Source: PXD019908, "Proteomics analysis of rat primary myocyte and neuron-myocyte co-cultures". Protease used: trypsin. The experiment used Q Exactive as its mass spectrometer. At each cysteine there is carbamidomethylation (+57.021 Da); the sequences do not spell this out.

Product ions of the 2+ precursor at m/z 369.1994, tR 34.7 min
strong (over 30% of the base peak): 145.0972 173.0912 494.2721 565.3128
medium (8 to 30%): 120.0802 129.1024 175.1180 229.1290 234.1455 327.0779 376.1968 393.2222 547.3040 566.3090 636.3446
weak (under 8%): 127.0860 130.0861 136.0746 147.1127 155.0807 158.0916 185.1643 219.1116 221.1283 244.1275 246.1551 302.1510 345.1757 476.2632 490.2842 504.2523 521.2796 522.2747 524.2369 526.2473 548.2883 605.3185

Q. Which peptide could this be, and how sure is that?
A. TAATFAR [0.99]

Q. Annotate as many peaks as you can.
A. imm F 120.08 | a2 145.10 | b2-H2O 155.08 | y1-NH3 158.09 | b2 173.09 | y1 175.12 | int(FA) 219.11 | y2-NH3 229.13 | b3 244.13 | y2 246.16 | b4 345.18 | y3-NH3 376.20 | y3 393.22 | y4-H2O 476.26 | y4 494.27 | y5 565.31 | y6 636.34

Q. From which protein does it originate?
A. Coatomer subunit alpha (Copa, G3V6T1), residues 1123 to 1129.